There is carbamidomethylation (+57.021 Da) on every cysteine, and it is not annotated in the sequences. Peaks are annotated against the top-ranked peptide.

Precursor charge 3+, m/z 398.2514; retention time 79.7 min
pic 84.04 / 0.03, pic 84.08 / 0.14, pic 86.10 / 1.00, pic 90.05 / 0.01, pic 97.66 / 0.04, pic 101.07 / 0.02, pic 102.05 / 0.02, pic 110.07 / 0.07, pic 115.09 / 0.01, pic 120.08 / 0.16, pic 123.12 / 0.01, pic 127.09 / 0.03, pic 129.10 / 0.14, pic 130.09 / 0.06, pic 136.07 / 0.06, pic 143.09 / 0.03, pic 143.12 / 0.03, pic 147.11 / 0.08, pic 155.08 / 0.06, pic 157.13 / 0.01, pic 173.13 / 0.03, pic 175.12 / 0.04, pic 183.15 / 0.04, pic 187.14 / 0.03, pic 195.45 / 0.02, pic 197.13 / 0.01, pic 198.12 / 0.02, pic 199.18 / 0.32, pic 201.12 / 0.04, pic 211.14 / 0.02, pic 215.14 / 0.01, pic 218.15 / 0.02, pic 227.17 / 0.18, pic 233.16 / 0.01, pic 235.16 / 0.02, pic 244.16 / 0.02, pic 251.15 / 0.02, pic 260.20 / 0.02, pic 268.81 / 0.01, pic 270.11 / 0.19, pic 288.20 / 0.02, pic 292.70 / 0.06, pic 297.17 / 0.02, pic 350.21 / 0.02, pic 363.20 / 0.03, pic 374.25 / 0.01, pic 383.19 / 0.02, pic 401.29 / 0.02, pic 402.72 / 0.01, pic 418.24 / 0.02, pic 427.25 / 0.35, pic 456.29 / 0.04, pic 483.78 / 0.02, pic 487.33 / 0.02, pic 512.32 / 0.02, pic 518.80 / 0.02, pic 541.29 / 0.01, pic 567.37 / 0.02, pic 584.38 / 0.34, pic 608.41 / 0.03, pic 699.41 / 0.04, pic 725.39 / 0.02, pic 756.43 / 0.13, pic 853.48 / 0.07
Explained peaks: 147.11 is y1, 218.15 is y2, 374.25 is y3, 487.33 is y4, 584.38 is y5, 292.70 is y5++, 699.41 is y6, 350.21 is y6++, 756.43 is y7, 853.48 is y8, 427.25 is y8++, 483.78 is y9++, 227.17 is b2, 129.10 is y1-H2O, 130.09 is y1-NH3, 201.12 is y2-NH3, 418.24 is y8-H2O++, 199.18 is a2, 127.09 is internal-PG-CO, 155.08 is internal-PG, 183.15 is internal-LP-CO, 211.14 is internal-LP, 270.11 is internal-PGD, 383.19 is internal-LPGD, 84.08 is imm. K-NH3, 86.10 is imm. L/I
Candidate: ILLPGDPLRAK
Confidence: very strong, 99%
Other possibilities: none in contention
Chemical formula: C55H97N15O14
Calculated mass: 1191.7339 Da
Precursor mass error: -1.3 ppm
Matched intensity: 77%
Bonds covered: 9 of 10
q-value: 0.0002
Measured neutral mass: 1191.732 Da

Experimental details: Recorded for this sample: organism: Homo sapiens; material: dental calculus (archaeological). Digestion protease: trypsin. The fragmentation method was HCD, and the measurements were made on Q Exactive Plus.